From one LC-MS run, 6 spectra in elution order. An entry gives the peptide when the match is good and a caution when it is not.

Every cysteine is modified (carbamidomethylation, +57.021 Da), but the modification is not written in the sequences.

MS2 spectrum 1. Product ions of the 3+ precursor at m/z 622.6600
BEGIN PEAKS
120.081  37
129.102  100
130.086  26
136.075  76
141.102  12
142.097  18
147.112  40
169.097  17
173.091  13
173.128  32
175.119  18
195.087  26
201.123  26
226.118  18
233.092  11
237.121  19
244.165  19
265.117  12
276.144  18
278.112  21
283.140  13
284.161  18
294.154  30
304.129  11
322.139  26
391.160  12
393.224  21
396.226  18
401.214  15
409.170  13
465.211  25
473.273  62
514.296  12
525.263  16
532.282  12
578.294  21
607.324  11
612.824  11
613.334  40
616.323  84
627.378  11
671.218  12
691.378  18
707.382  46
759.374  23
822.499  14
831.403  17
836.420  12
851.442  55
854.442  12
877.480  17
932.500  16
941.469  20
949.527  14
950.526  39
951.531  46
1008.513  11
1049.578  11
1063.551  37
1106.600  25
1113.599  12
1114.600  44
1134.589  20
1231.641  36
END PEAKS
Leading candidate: ISTYGLPAGGIQ[Deamidated]PHPQTK
Match probability: 99%
Formula: C84H132N22O26
Error: -5.4 ppm
Bond coverage: 8 of 17
Residues the ladder does not order: I1-S2, T3-L6, G9-I11, P13-H14, P15-T17
Peak annotations: y1-H2O (129.102), y1-NH3 (130.086), immonium Y (136.075), y1 (147.112), a2 (173.128), b2 (201.123), internal PAG (226.118), internal PAGG (283.140), b3-H2O (284.161), internal TYG-H2O (304.129), internal TYG (322.139), internal PAGGI (396.226), internal STYG (409.170), y4 (473.273), internal PAGGIQ[Deamidated] (525.263), y10^2 (532.282), y12-H2O^2 (607.324), y12^2 (616.323), y6 (707.382), y7 (836.420), b17-H2O^2 (851.442), y10 (1063.551), y11 (1134.589), y12 (1231.641)

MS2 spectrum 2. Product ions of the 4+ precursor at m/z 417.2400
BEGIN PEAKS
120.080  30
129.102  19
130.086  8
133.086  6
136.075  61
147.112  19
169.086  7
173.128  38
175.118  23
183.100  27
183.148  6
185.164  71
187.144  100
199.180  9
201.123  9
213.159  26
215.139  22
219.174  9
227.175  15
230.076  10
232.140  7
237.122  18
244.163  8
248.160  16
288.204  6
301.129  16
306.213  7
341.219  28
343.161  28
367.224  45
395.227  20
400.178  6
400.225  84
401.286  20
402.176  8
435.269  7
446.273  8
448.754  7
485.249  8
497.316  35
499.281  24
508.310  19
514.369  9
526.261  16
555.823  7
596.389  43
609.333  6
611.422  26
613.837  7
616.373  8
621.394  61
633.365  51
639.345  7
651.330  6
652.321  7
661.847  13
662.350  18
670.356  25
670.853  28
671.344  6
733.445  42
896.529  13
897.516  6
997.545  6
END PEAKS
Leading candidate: LVINDLTYHVRPPK via the M+1 peak
Match probability: 75%
Close rivals: LVIN[Deamidated]DLTYHVRPPK (15%)
The extra dalton could be deamidation or an isotope peak.
Peak annotations (top candidate): y1-H2O (129.102), y1-NH3 (130.086), immonium Y (136.075), y1 (147.112), a2 (185.164), b2 (213.159), y2 (244.163), y3 (341.219), internal IND (343.161), y6^2 (367.224), internal TYH (402.176), y7^2 (448.754), y4 (497.316), y8^2 (499.281), y9^2 (555.823), y5 (596.389), y11-NH3^2 (661.847), y11-NH3^2 M+1 (662.350), y11^2 (670.356), y11^2 M+1 (670.853), y6 (733.445), y8 (997.545)

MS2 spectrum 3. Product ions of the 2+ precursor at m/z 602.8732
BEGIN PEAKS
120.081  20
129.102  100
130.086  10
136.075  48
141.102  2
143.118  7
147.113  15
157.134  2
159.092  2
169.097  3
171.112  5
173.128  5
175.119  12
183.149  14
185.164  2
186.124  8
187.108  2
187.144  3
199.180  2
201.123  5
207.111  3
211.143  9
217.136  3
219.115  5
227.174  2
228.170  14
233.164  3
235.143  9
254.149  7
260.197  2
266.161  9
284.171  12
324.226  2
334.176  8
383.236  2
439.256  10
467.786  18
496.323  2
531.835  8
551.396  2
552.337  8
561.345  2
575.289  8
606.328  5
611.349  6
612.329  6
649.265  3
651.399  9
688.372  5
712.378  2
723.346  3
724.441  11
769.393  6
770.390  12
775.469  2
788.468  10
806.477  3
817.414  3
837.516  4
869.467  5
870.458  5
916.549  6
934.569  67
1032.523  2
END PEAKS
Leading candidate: [Carbamyl]-VKPIIDLVHK
Match probability: 99%
Formula: C56H97N15O14
Error: -1.7 ppm
Bond coverage: 8 of 9
Residues the ladder does not order: none
Peak annotations: y1-H2O (129.102), y1-NH3 (130.086), y1 (147.113), b2-NH3 (254.149), y2-H2O (266.161), y2 (284.171), internal PII (324.226), y3 (383.236), internal PIID (439.256), y8^2 (467.786), y4 (496.323), y9^2 (531.835), internal PIIDL (552.337), y5 (611.349), y7 (837.516), y8 (934.569)

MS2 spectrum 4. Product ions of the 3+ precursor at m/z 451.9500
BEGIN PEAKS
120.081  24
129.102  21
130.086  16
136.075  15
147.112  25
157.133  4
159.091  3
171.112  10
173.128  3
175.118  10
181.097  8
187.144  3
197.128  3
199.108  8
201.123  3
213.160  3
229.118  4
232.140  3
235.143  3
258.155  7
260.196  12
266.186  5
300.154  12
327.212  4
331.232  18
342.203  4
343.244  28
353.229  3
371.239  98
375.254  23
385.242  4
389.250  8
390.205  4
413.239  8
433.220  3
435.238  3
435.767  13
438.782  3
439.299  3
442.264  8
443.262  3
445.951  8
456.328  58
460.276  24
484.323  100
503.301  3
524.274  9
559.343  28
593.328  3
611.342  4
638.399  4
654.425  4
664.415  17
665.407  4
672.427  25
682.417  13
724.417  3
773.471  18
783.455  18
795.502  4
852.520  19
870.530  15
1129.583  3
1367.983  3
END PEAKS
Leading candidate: RTIIPTLVEAIK
Match probability: 90%
Formula: C62H112N16O17
Error: -8.1 ppm
Bond coverage: 10 of 11
Residues the ladder does not order: R1-T2
Peak annotations: y1-H2O (129.102), y1-NH3 (130.086), y1 (147.112), internal PT-CO (171.112), internal PT-H2O (181.097), internal PT (199.108), internal VE-CO (201.123), internal LV (213.160), internal VE (229.118), b2 (258.155), y2 (260.196), internal VEA (300.154), y3 (331.232), internal LVE (342.203), a3 (343.244), b3-H2O (353.229), b3 (371.239), b7-H2O^2 (389.250), internal LVEA (413.239), y8^2 (435.767), b8-H2O^2 (438.782), y4-H2O (442.264), precursor-H2O^3 (445.951), a4 (456.328), y4 (460.276), b4 (484.323), b9-H2O^2 (503.301), y5 (559.343), internal PTLVEA (611.342), a6 (654.425), b6-H2O (664.415), y6 (672.427), b6 (682.417), y7 (773.471), b7 (795.502), y8-H2O (852.520), y8 (870.530)

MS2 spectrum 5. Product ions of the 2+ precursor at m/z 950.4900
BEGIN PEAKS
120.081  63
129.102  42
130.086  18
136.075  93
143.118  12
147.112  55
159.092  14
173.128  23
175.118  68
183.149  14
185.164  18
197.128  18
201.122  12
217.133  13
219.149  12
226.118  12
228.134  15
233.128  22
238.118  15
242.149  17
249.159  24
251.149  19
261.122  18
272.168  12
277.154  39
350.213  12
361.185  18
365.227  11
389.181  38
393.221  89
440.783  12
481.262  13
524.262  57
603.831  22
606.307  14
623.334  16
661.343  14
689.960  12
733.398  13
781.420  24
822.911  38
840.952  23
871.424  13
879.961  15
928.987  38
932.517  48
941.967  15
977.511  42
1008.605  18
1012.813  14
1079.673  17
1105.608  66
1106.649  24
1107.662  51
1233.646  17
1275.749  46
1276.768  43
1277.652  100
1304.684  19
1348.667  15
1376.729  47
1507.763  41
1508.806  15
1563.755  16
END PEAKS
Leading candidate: [Carbamyl]-VLHMVGDKPVFSFQPR
Match probability: 90%
Formula: C87H134N24O22S
Error: -9.0 ppm
Bond coverage: 8 of 15
Residues the ladder does not order: V1-L2, G6-D7, P9-Q14
Peak annotations: immonium F (120.081), y1 (175.118), y2 (272.168), a3 (365.227), b3 (393.221), b4 (524.262), b5 (623.334), y14^2 (822.911), precursor-NH3^2 (941.967), y8 (977.511), y9 (1105.608), y11 (1277.652), y12 (1376.729), y13 (1507.763)

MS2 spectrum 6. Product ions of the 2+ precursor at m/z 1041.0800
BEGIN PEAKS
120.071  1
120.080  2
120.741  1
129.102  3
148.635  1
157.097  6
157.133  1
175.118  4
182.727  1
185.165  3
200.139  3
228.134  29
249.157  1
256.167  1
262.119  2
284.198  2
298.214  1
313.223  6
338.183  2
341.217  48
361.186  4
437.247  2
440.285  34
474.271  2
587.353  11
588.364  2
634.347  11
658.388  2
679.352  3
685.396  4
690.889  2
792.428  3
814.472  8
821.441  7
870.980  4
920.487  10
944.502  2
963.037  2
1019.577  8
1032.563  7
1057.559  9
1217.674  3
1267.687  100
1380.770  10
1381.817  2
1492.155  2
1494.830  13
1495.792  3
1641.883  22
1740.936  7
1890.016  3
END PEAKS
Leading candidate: [Carbamyl]-LALVFNIPLHQINQVYR
Match probability: 99%
Formula: C97H153N27O24
Error: -6.1 ppm
Bond coverage: 14 of 16
Residues the ladder does not order: P8-L9, N13-Q14
Peak annotations: immonium F (120.080), a1 (129.102), b1 (157.097), y1 (175.118), a2 (200.139), b2 (228.134), internal FN (262.119), internal ALV (284.198), a3 (313.223), y2 (338.183), b3 (341.217), internal VFN (361.186), y3 (437.247), b4 (440.285), internal LVFN (474.271), b5 (587.353), y10^2 (634.347), y5 (679.352), y11^2 (690.889), y6 (792.428), b7 (814.472), y13^2 (821.441), y14^2 (870.980), y7 (920.487), y16^2 (963.037), precursor-NH3^2 (1032.563), y8 (1057.559), y10 (1267.687), y11 (1380.770), y12 (1494.830), y13 (1641.883), y14 (1740.936), b16-NH3 (1890.016)

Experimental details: Sample: Homo sapiens. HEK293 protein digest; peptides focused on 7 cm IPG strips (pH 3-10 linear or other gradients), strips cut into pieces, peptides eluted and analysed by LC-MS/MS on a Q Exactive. Experimental condition: run type: fraction series; strain: HEK293; material: cells; dose: 1 mg peptide; fraction: 06. Digestion enzyme: trypsin. MS2 fragmentation method: HCD.